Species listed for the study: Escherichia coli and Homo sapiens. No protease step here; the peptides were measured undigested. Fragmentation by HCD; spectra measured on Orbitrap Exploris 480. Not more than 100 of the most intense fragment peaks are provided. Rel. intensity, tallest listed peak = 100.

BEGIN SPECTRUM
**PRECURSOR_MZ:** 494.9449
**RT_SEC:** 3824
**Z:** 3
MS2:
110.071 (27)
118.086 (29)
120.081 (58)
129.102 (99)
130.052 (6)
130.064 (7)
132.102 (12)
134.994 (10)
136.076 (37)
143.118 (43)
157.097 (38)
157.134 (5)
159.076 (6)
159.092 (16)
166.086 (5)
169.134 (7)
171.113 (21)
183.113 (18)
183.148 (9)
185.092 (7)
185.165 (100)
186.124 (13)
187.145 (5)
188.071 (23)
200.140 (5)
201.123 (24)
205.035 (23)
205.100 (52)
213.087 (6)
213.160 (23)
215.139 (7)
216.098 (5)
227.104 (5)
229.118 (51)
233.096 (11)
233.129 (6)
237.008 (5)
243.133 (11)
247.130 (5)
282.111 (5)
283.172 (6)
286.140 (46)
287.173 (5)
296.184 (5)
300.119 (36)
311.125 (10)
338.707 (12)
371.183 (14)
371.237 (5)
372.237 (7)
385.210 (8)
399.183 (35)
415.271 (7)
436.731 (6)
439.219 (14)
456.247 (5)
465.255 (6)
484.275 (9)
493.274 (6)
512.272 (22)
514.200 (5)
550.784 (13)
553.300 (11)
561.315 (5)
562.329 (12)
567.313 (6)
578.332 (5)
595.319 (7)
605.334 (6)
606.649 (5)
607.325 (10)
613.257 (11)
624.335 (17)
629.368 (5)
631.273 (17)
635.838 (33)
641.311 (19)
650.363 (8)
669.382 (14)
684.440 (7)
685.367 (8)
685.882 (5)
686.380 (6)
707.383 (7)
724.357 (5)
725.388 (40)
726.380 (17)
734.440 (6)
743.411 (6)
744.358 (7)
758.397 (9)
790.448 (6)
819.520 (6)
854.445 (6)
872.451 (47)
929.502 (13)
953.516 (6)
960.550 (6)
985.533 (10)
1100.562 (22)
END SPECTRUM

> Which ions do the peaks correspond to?
- 311.13: y2
- 439.22: y3
- 567.31: y4
- 624.34: y5
- 725.39: y6
- 872.45: y7
- 436.73: y7++
- 985.53: y8
- 493.27: y8++
- 1100.56: y9
- 550.78: y9++
- 607.33: y10++
- 635.84: y11++
- 685.37: y12++
- 213.16: b2
- 130.05: y1-H2O
- 854.45: y7-H2O
- 185.17: a2
- 286.14: int(GID)
- 287.17: int(TGK)
- 385.21: int(VGID)
- 120.08: F immonium
- 136.08: Y immonium

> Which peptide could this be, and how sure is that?
1. LVGIDIFTGKKYE	99%

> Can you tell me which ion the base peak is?
At m/z 185.165 the ion is a2, which denotes the first 2 residues (LV), charge 1+, minus CO.